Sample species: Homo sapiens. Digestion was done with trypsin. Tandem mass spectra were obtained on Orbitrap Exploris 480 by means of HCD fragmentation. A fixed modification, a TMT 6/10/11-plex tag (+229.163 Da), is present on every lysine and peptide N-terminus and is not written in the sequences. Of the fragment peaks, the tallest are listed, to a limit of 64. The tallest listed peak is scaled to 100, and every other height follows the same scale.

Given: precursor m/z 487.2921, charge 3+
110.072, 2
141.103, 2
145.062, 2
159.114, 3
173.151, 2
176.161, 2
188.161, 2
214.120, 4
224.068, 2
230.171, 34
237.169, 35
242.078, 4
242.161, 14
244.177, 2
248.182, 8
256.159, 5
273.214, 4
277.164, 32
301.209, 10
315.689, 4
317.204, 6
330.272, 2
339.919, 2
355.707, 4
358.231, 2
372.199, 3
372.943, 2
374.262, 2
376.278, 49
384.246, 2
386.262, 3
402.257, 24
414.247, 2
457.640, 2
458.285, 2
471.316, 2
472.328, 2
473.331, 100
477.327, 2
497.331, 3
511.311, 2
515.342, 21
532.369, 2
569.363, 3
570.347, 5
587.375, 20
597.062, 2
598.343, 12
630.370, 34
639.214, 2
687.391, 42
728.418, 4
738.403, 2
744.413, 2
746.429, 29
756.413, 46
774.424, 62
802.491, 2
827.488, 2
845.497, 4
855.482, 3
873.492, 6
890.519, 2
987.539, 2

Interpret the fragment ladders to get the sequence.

Precursor at m/z 487.2921 and 3+, hence neutral mass 1458.854 Da.

With water plus a proton (19.018) as the starting point, the y ladder from the C-terminus reads:
y1 376.278: +357.260 = K(+229.16)
y2 473.331: +97.053 = P
y3 587.375: +114.044 = N
What remains between the final y ion and the whole peptide (MH+)? 872.49 = an open gap

We read the b series from the N-terminus, starting from a proton (1.007):
b1 301.209: +300.202 = A with the terminal +229.16
b2 402.257: +101.048 = T
b3 515.342: +113.085 = L/I
b4 630.370: +115.028 = D
b5 687.391: +57.021 = G
b6 774.424: +87.033 = S
b7 873.492: +99.068 = V
b8 987.539: +114.047 = N
Between the last b ion and the whole peptide (MH+ - H2O): 454.31 = perhaps K(+229.16) + P (order unknown)

Matched to ATIDGSVNPK, 1458.845 Da calc. Caveat: nothing in these steps tells L from I.

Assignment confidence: 99%
Peak annotations:
y1 376.278
y2 473.331
y2(2+) 237.169
y3 587.375
b1 301.209
b2 402.257
b3 515.342
b4 630.370
b5 687.391
b6 774.424
b7 873.492
b8 987.539
y3-H2O 569.363
y3-NH3 570.347
b2-H2O 384.246
b3-H2O 497.331
b6-H2O 756.413
b7-H2O 855.482
a1 273.214
a2 374.262
a6 746.429
a7 845.497
int(GS) 145.062
int(VN) 214.120
tag ion 230.171